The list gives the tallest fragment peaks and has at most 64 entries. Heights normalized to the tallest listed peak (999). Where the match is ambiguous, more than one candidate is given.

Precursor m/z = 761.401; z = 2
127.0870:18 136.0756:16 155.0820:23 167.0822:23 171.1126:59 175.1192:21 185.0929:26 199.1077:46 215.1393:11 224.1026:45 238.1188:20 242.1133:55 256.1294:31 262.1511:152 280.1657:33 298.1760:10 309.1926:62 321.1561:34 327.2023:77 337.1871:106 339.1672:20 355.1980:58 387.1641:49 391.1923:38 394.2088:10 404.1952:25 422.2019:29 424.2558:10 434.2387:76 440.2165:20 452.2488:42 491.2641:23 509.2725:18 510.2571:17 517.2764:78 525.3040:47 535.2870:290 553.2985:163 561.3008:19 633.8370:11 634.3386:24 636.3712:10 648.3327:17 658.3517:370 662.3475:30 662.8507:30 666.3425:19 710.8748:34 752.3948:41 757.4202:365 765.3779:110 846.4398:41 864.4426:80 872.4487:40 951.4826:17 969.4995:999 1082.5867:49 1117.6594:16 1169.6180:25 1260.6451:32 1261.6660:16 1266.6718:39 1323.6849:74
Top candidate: TPGPSLPDVPGIESR
Reliability: high, 99%
Runners-up: n/a
Mods: none
Formula: C66H108N18O23
Theoretical neutral mass: 1520.7835 Da
Protein match: Reticulon-1 (RTN1, Q16799)
Location: 145-159
Observed mass: 1520.787 Da
Order taken from the database: G11-I12
Identified fragments:
  127.0870 internal-PG-CO
  155.0820 internal-PG
  167.0822 internal-PS-H2O
  171.1126 a2
  175.1192 y1
  185.0929 internal-PS
  199.1077 b2
  224.1026 internal-GPS-H2O
  238.1188 b3-H2O
  242.1133 internal-GPS
  256.1294 b3
  262.1511 y2
  280.1657 internal-PSL-H2O
  298.1760 internal-PSL
  339.1672 internal-PGPS
  355.1980 internal-GPSL
  391.1923 y3
  422.2019 b5-H2O
  440.2165 b5
  452.2488 internal-PGPSL
  510.2571 internal-PSLPD
  525.3040 a6
  535.2870 b6-H2O
  553.2985 b6
  561.3008 y5
  633.8370 y12²⁺
  658.3517 y6
  662.3475 y13²⁺
  662.8507 y13²⁺ isotope
  710.8748 y14²⁺
  752.3948 precursor-H2O²⁺
  757.4202 y7
  765.3779 b8
  846.4398 b9-H2O
  864.4426 b9
  872.4487 y8
  951.4826 y9-H2O
  969.4995 y9
  1082.5867 y10
  1169.6180 y11
  1260.6451 b13
  1266.6718 y12
  1323.6849 y13

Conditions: The sample originates from Homo sapiens. Frag. method: HCD.